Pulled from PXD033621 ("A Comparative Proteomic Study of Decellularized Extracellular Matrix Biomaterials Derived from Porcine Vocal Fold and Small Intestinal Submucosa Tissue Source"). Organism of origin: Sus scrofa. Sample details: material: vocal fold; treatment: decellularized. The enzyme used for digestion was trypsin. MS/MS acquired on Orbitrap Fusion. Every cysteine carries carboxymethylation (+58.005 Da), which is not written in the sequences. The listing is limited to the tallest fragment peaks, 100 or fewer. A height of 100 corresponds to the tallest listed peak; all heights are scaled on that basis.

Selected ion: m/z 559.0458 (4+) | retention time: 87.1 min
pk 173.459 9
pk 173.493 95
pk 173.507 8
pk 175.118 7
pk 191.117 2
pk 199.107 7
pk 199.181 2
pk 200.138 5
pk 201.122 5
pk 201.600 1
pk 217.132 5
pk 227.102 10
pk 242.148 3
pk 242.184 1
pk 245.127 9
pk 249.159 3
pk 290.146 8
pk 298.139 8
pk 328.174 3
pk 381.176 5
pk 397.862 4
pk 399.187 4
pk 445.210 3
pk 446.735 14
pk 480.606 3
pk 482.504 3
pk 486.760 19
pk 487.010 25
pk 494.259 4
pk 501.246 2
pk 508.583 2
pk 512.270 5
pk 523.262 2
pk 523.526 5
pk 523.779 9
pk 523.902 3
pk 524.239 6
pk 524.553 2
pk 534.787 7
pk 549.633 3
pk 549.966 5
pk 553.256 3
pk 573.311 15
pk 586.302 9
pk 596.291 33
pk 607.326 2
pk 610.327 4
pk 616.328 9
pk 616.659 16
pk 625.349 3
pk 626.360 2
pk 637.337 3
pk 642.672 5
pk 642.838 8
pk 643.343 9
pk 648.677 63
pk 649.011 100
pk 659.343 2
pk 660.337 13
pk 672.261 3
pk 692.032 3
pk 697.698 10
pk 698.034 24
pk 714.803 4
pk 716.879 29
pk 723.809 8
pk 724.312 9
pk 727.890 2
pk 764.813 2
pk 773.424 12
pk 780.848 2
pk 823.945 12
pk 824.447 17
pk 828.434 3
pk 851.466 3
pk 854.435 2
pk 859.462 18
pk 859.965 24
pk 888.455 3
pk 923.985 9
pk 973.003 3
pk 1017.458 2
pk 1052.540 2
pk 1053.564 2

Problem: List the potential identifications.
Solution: AAFPEATIIKPSDIFGREDR (confidence 0.99)

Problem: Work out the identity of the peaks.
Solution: 175.118 [y1], 446.735 [y7^2+], 596.291 [y10^2+], 397.862 [y10^3+], 660.337 [y11^2+], 716.879 [y12^2+], 773.424 [y13^2+], 823.945 [y14^2+], 549.633 [y14^3+], 859.462 [y15^2+], 573.311 [y15^3+], 923.985 [y16^2+], 616.328 [y16^3+], 486.760 [y17^4+], 697.698 [y18^3+], 523.526 [y18^4+], 290.146 [b3], 727.890 [b14^2+], 648.677 [b18^3+], 298.139 [int. PEA], 399.187 [int. PEAT], 445.210 [int. AFPE], 512.270 [int. PEATI], 487.010 [y17^4+ isotope], 523.779 [y18^4+ isotope], 549.966 [y14^3+ isotope], 616.659 [y16^3+ isotope], 649.011 [b18^3+ isotope], 698.034 [y18^3+ isotope], 824.447 [y14^2+ isotope], 859.965 [y15^2+ isotope]